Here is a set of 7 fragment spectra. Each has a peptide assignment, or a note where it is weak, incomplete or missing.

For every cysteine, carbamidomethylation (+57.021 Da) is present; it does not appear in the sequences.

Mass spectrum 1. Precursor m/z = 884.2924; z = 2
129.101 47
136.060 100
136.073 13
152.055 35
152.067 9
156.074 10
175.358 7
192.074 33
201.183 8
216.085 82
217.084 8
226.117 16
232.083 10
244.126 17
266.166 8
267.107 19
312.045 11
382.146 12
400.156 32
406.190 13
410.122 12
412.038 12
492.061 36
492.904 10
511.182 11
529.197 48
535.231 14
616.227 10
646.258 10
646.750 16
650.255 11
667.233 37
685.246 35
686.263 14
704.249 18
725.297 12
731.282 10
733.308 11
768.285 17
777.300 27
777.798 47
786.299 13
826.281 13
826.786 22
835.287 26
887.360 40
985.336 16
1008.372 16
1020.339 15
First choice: FDHESS[Phospho]PGT[Phospho]DEDKSG (fairly confident)
Theoretical neutral mass: 1766.5710 Da | Precursor mass error: -0.4 ppm | Cleavages seen: 7 of 14 | Stretches of unproven order: F1-H3, P7-T9, D12-G15
Matched peaks: b3-H2O (382.146) | b3 (400.156) | y4 (406.190) | b4-H2O (511.182) | b4 (529.197) | y5 (535.231) | b5 (616.227) | y6 (650.255) | b6-H3PO4 (685.246) | y13-H3PO4^2 (704.249) | precursor-H3PO4^2 (835.287) | y9-H3PO4 (887.360) | y9 (985.336) | b9-H3PO4 (1020.339)

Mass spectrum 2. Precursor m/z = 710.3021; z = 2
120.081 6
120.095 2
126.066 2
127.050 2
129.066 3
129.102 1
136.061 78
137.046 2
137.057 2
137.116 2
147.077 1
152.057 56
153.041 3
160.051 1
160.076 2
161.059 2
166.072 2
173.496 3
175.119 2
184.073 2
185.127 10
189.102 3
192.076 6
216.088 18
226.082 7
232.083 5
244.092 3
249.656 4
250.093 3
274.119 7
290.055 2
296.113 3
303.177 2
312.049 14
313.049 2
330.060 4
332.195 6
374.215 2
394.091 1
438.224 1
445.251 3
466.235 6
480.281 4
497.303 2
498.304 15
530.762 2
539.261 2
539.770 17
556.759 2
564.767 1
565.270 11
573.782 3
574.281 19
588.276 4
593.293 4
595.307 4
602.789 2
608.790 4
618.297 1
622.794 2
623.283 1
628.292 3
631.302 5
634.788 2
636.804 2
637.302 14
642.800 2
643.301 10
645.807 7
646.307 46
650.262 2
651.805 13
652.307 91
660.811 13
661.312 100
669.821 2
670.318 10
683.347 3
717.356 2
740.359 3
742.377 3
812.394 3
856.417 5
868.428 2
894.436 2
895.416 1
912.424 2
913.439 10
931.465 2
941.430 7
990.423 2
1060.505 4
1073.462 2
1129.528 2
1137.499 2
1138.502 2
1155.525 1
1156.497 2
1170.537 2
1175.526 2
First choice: SSS[Phospho]FGNFDR[Label:13C(6)15N(4)]FR[Label:13C(6)15N(4)] (fairly confident); S[Phospho]SSFGNFDR[Label:13C(6)15N(4)]FR[Label:13C(6)15N(4)] (doubtful)
The doubt is over which residue is modified.
Theoretical neutral mass: 1418.5883 Da | Precursor mass error: +0.9 ppm | Cleavages seen: 5 of 10 | Stretches of unproven order: S1-S3, G5-D8
Matched peaks, assuming the first: immonium F (120.081) | a2 (147.077) | y1 (185.127) | b3-H3PO4 (244.092) | y2 (332.195) | y7^2 (466.235) | y3 (498.304) | y8-H2O^2 (530.762) | y8^2 (539.770) | y9-H3PO4^2 (574.281) | precursor-H3PO4^2 (661.312) | y7 (931.465) | b9-H3PO4 (990.423) | b10-H3PO4 (1137.499) | b10-H3PO4 iso1 (1138.502)

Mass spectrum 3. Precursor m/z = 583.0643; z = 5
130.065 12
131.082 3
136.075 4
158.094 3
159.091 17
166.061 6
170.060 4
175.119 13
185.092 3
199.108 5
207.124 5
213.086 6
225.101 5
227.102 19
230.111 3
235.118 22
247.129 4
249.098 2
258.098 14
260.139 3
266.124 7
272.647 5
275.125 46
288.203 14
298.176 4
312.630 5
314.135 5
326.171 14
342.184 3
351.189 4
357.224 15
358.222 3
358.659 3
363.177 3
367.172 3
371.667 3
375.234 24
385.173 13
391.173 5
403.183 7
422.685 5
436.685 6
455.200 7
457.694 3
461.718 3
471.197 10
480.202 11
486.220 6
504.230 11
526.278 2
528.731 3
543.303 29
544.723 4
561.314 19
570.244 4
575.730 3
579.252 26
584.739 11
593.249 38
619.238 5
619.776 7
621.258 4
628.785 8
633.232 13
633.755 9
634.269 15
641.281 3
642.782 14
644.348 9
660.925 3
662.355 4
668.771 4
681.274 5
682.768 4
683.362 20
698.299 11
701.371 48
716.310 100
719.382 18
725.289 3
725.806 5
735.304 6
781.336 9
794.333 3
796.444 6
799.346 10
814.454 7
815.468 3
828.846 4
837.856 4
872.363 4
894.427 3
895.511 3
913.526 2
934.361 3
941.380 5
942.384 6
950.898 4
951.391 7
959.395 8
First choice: HHQTPDPHQEENHSPEVIGTWS[Phospho]LR (fairly confident); HHQTPDPHQEENHSPEVIGT[Phospho]WSLR (doubtful)
The doubt is over which residue is modified.
Theoretical neutral mass: 2910.2835 Da | Precursor mass error: +0.6 ppm | Cleavages seen: 14 of 23 | Stretches of unproven order: P5-D6, P7-N12, P15-E16, V17-I18
Matched peaks, assuming the first: y1-NH3 (158.094) | immonium W (159.091) | y1 (175.119) | internal SP (185.092) | internal TP (199.108) | internal PH-CO (207.124) | internal PD (213.086) | internal HS (225.101) | internal PE (227.102) | internal QT (230.111) | internal PH (235.118) | a2 (247.129) | internal HQ (266.124) | b2 (275.125) | y2 (288.203) | y4-NH3^2 (312.630) | internal TPD (314.135) | internal PEV (326.171) | y6-H3PO4^2 (351.189) | y3-H3PO4 (357.224) | y3-H3PO4 iso1 (358.222) | b6^2 (358.659) | internal PHQ (363.177) | internal HQT (367.172) | y5^2 (371.667) | b3-H2O (385.173) | y6-H2O^2 (391.173) | b3 (403.183) | y3 (455.200) | b4-H2O (486.220) | b4 (504.230) | y4-H3PO4 (543.303) | internal PHQEE (621.258) | b16^3 (634.269) | y4 (641.281) | y5-H3PO4 (644.348) | b6-H2O (698.299) | y6-H3PO4 (701.371) | b6 (716.310) | b12^2 (725.806) | internal PHQEEN (735.304) | y6-H2O (781.336) | b13^2 (794.333) | y6 (799.346) | y7-H3PO4 (814.454) | y7-H3PO4 iso1 (815.468) | b14-H2O^2 (828.846) | b14^2 (837.856) | y7-H2O (894.427) | y8-H3PO4 (913.526) | b16-NH3^2 (942.384) | b16^2 (950.898) | b16^2 iso1 (951.391)

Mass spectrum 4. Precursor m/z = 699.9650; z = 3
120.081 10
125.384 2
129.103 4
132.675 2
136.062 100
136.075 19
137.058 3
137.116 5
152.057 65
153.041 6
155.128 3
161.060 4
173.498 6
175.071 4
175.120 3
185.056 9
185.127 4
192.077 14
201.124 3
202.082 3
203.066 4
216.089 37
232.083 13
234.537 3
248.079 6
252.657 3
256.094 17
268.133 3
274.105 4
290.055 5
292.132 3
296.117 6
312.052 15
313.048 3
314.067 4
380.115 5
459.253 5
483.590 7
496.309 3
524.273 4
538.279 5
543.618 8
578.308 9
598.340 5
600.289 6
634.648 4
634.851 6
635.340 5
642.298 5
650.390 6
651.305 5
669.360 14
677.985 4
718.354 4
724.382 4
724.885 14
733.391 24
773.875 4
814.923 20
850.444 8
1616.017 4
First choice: no reliable match

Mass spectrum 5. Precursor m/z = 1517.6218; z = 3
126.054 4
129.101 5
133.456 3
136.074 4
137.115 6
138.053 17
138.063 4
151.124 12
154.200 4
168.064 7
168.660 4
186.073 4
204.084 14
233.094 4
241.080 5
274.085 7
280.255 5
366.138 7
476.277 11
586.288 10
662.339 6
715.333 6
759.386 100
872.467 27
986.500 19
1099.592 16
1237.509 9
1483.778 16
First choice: not identified

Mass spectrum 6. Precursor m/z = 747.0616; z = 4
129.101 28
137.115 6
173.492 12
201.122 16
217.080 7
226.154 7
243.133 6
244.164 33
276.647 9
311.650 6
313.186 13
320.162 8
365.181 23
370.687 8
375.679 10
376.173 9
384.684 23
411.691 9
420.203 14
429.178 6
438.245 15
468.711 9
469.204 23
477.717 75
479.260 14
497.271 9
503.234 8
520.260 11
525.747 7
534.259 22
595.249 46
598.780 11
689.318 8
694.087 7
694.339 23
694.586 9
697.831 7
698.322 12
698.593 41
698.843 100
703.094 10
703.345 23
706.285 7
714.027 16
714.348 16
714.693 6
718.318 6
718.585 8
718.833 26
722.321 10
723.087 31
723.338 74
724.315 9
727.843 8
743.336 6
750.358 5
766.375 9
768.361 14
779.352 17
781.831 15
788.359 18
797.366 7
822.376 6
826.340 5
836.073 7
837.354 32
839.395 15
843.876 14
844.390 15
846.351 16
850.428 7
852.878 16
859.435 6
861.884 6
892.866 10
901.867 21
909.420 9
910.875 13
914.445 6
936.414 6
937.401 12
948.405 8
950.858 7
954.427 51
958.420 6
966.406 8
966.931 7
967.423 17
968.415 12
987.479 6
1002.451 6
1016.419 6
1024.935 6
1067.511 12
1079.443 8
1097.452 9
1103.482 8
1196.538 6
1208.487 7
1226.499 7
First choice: KTAHNSEADLEES[Phospho]FNEHELEPSS[Phospho]PK (fairly confident)
Theoretical neutral mass: 2984.2114 Da | Precursor mass error: +2.0 ppm | Cleavages seen: 12 of 24 | Stretches of unproven order: K1-H4, E12-E16, E18-E20, P21-S23, P24-K25
Matched peaks: y1-H2O (129.101) | internal SE (217.080) | y2-H2O (226.154) | internal LE (243.133) | y2 (244.164) | b5^2 (276.647) | b6-NH3^2 (311.650) | y3-H3PO4 (313.186) | b6^2 (320.162) | b7-H2O^2 (375.679) | b7-NH3^2 (376.173) | b7^2 (384.684) | b8-NH3^2 (411.691) | b8^2 (420.203) | b4 (438.245) | b9-H2O^2 (468.711) | b9-NH3^2 (469.204) | b9^2 (477.717) | y5-H3PO4 (497.271) | b10-NH3^2 (525.747) | b10^2 (534.259) | y5 (595.249) | b11^2 (598.780) | y12-H3PO4^2 (698.322) | y6-H2O (706.285) | b7-H2O (750.358) | b7 (768.361) | y13-H3PO4^2 (781.831) | b8-NH3 (822.376) | b8 (839.395) | y14-H3PO4^2 (846.351) | y15-H3PO4^2 (910.875) | b9-H2O (936.414) | b9-NH3 (937.401) | y8-H2O (948.405) | y15-H2O^2 (950.858) | b9 (954.427) | y8 (966.406) | y16-H3PO4^2 (967.423) | y17-H3PO4^2 (1024.935) | b10 (1067.511) | y9 (1103.482) | b11 (1196.538)

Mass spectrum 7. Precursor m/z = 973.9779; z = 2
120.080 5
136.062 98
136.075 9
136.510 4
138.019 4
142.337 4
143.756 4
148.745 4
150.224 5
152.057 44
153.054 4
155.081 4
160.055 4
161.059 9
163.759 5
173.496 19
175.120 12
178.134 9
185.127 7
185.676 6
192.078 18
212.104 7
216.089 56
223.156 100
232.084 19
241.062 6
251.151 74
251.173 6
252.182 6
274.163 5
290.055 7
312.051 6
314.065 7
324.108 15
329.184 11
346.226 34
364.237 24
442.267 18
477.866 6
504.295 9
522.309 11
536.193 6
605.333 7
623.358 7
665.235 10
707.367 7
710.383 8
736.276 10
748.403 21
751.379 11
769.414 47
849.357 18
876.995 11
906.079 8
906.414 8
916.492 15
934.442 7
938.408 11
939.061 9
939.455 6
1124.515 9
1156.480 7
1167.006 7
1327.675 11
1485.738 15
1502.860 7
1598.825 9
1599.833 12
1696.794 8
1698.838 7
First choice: HIISATSLSTS[Phospho]PTELGSR[Label:13C(6)15N(4)] (fairly confident); HIISATSLS[Phospho]TSPTELGSR[Label:13C(6)15N(4)] (doubtful)
The doubt is over which residue is modified.
Theoretical neutral mass: 1945.9386 Da | Precursor mass error: +1.4 ppm | Cleavages seen: 10 of 17 | Stretches of unproven order: H1-I2, S4-A5, S9-S11, P12-E14, G16-S17
Matched peaks, assuming the first: y1 (185.127) | a2 (223.156) | b2 (251.151) | y3 (329.184) | b3-H2O (346.226) | b3 (364.237) | y4 (442.267) | b5-H2O (504.295) | b5 (522.309) | b6-H2O (605.333) | b6 (623.358) | b7 (710.383) | y7 (769.414) | y10 (1124.515) | y13-H3PO4 (1327.675) | y15-H3PO4 (1485.738) | y16-H3PO4 (1598.825) | y16-H3PO4 iso1 (1599.833) | y16 (1696.794)

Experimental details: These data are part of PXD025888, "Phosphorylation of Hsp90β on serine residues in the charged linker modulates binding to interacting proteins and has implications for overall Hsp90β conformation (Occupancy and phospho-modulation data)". The sample was sourced from Homo sapiens. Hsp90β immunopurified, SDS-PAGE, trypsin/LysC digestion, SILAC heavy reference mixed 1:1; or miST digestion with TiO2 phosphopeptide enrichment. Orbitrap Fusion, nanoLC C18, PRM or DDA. Measured on Orbitrap Fusion.